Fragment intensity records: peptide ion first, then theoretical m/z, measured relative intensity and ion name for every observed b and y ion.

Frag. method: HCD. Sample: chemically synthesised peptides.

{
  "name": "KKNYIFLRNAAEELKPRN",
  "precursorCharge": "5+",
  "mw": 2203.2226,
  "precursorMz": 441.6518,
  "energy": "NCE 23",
  "mz": [129.10,133.06,193.61,257.20,267.66,314.20,324.20,378.72,386.21,416.91,433.24,440.59,443.24,470.93,478.76,483.61,514.28,519.95,526.62,534.30,557.65,612.00,624.86,627.39,647.39,660.38,724.90,789.43],
  "intensity": [67,3,8,5,6,66,68,6,120,4,16,4,11,95,6,12,62,1000,15,22,60,9,6,5,5,17,24,31],
  "ion": ["b2 2+","y1","y3 2+","b2","b4 2+","y5 2+","b5 2+","y6 2+","y3","b10 3+","y11 3+","b11 3+","y7 2+","y12 3+","y8 2+","b12 3+","y9 2+","y13 3+","b13 3+","b4","y14 3+","y15 3+","b10 2+","y5","b5","b11 2+","b12 2+","b13 2+"]
}

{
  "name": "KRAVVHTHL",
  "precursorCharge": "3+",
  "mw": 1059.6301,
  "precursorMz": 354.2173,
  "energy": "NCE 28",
  "mz": [132.10,254.14,269.16,346.22,370.21,396.75,455.31,465.28,507.27,554.38],
  "intensity": [1000,941,1000,733,516,664,869,695,718,523],
  "ion": ["y1","y4 2+","y2","b6 2+","y3","b7 2+","b4","b8 2+","y4","b5"]
}

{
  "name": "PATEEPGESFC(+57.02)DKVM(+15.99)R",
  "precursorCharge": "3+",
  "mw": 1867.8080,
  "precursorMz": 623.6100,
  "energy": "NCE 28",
  "mz": [169.10,175.12,270.14,275.16,322.15,332.68,399.19,412.69,421.22,486.23,528.23,529.74,549.32,594.26,622.77,625.28,664.34,671.30,682.30,735.82,800.34,811.35,824.38,850.87,886.38,898.38,971.44,1045.45,1058.48,1244.54,1320.50,1341.59],
  "intensity": [474,41,147,53,33,9,91,43,43,49,198,122,56,21,48,7,49,1000,18,164,125,38,72,566,296,29,26,8,38,9,9,44],
  "ion": ["b2","y1","b3","y4 2+","y2","y5 2+","b4","y6 2+","y3","y7 2+","b5","y8 2+","y4","y9 2+","y10 2+","b6","y5","y11 2+","b7","y12 2+","y13 2+","b8","y6","y14 2+","y15 2+","b9","y7","b10","y8","y10","b12","y11"]
}

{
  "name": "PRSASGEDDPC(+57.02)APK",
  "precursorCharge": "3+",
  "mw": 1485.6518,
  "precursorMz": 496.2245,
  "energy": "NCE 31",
  "mz": [147.11,238.12,244.17,250.13,254.16,278.65,286.65,315.20,343.17,344.16,400.68,412.23,458.19,475.23,499.26,506.72,556.28,572.29,685.33,687.31,695.31,800.35,802.34,915.38,931.38],
  "intensity": [111,33,306,59,76,36,444,162,216,66,290,160,222,246,237,22,465,1000,264,164,48,125,349,218,19],
  "ion": ["y1","y4 2+","y2","b5 2+","b2","b6 2+","y5 2+","y3","b7 2+","y6 2+","b8 2+","b4","b9 2+","y4","b5","b10 2+","b6","y5","b7","y6","y13 2+","b8","y7","b9","y8"]
}

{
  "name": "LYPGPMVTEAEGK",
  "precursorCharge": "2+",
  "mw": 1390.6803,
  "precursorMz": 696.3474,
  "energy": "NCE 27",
  "mz": [147.11,204.13,277.15,333.18,374.21,404.21,431.23,481.24,509.75,533.26,558.27,634.30,639.81,733.37,864.41,961.47,1018.49,1115.54,1278.60],
  "intensity": [2,22,34,3,1,7,2,120,19,7,1000,37,32,24,10,38,50,121,1],
  "ion": ["y1","y2","b2","y3","b3","y4","b4","y9 2+","y10 2+","y5","y11 2+","y6","y12 2+","y7","y8","y9","y10","y11","y12"]
}

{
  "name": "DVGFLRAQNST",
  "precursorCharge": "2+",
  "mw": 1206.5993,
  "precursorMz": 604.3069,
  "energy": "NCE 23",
  "mz": [120.07,207.10,215.10,272.12,321.14,395.21,419.19,444.24,449.20,468.75,497.26,501.26,520.24,532.28,544.78,546.79,676.34,688.38,759.41,789.42,887.47,936.49,993.51,1001.52,1088.55],
  "intensity": [151,442,1000,542,323,4,424,46,98,72,593,308,121,174,880,56,347,204,133,530,375,114,840,271,55],
  "ion": ["y1","y2","b2","b3","y3","y7 2+","b4","b8 2+","y4","y8 2+","y9 2+","b9 2+","y5","b5","b10 2+","y10 2+","y6","b6","b7","y7","b8","y8","y9","b9","b10"]
}

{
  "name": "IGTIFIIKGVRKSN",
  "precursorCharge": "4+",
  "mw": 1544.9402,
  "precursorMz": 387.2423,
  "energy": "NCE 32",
  "mz": [133.06,171.11,272.16,394.74,425.60,451.28,504.29,507.82,581.36,637.90,660.38,788.47,901.56,1014.64],
  "intensity": [82,306,90,354,83,564,81,535,1000,264,923,694,393,72],
  "ion": ["y1","b2","b3","y7 2+","y11 3+","y8 2+","y4","y9 2+","y10 2+","y11 2+","y6","y7","y8","y9"]
}

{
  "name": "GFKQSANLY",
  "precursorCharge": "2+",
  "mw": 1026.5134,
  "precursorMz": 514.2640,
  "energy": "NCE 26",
  "mz": [182.08,205.10,295.17,310.16,333.19,367.19,423.73,461.25,548.28,619.32,695.34,733.36,823.43,846.45],
  "intensity": [1000,56,223,34,18,137,188,54,48,119,22,589,169,496],
  "ion": ["y1","b2","y2","b6 2+","b3","b7 2+","b8 2+","b4","b5","b6","y6","b7","y7","b8"]
}

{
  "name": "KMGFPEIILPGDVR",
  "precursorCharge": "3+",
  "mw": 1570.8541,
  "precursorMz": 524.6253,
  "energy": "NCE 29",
  "mz": [175.12,260.14,272.15,274.19,281.15,328.69,345.67,389.21,402.21,446.24,458.75,464.23,515.29,543.29,561.29,656.37,690.33,769.46,803.41,882.54,916.50,1029.58],
  "intensity": [27,2,324,370,3,39,15,13,24,70,8,73,3,1000,8,193,210,86,415,13,332,46],
  "ion": ["y1","b2","y5 2+","y2","b5 2+","y6 2+","b6 2+","y3","b7 2+","y4","b8 2+","b4","b9 2+","y5","b5","y6","b6","y7","b7","y8","b8","b9"]
}

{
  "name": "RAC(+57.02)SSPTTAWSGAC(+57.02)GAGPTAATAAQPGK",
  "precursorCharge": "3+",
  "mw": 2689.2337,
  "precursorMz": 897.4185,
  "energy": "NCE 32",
  "mz": [147.11,204.13,301.19,429.25,466.72,475.21,500.28,506.77,559.76,562.24,571.32,603.27,631.78,672.37,743.40,760.34,811.35,814.44,861.39,879.92,915.49,932.43,1012.54,1069.56,1118.50,1140.60,1197.62,1205.54,1262.56,1333.60,1357.65,1485.71,1493.63,1621.68,1678.71],
  "intensity": [83,136,1000,90,40,55,129,95,97,173,110,47,23,157,186,128,24,122,162,26,59,665,277,366,276,35,157,116,81,182,80,25,34,77,76],
  "ion": ["y1","y2","y3","y4","b9 2+","b4","y5","y11 2+","b10 2+","b5","y6","b11 2+","b12 2+","y7","y8","b7","b16 2+","y9","b8","y19 2+","y10","b9","y11","y12","b10","y13","y14","b11","b12","b13","y15","y17","b14","b16","b17"]
}

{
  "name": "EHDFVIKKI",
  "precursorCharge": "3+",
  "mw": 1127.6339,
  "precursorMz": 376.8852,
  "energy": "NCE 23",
  "mz": [132.10,260.20,267.11,374.26,388.29,431.77,499.28,501.38,529.20,628.27],
  "intensity": [302,271,137,161,349,313,1000,330,257,130],
  "ion": ["y1","y2","b2","y6 2+","y3","y7 2+","b8 2+","y4","b4","b5"]
}

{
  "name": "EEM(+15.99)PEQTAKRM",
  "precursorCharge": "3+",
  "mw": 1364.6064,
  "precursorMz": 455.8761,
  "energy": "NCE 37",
  "mz": [253.15,259.09,303.67,306.16,367.70,406.13,432.22,434.25,480.75,505.29,554.27,606.34,734.40,863.44,960.49],
  "intensity": [47,58,47,172,83,42,192,424,784,545,42,787,1000,807,137],
  "ion": ["y4 2+","b2","y5 2+","y2","y6 2+","b3","y7 2+","y3","y8 2+","y4","y9 2+","y5","y6","y7","y8"]
}

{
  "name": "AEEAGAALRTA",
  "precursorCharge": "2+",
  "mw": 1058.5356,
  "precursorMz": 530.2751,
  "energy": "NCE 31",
  "mz": [191.10,201.09,266.17,301.68,330.13,347.20,365.71,401.17,435.23,458.19,460.29,485.75,529.23,531.32,600.26,602.36,659.38,730.42,859.46,869.45,970.50,988.51],
  "intensity": [33,795,8,10,302,124,7,51,8,24,244,8,25,473,10,225,1000,648,521,23,20,11],
  "ion": ["y2","b2","y5 2+","y6 2+","b3","y3","y8 2+","b4","b9 2+","b5","y4","b10 2+","b6","y5","b7","y6","y7","y8","y9","b9","b10","y10"]
}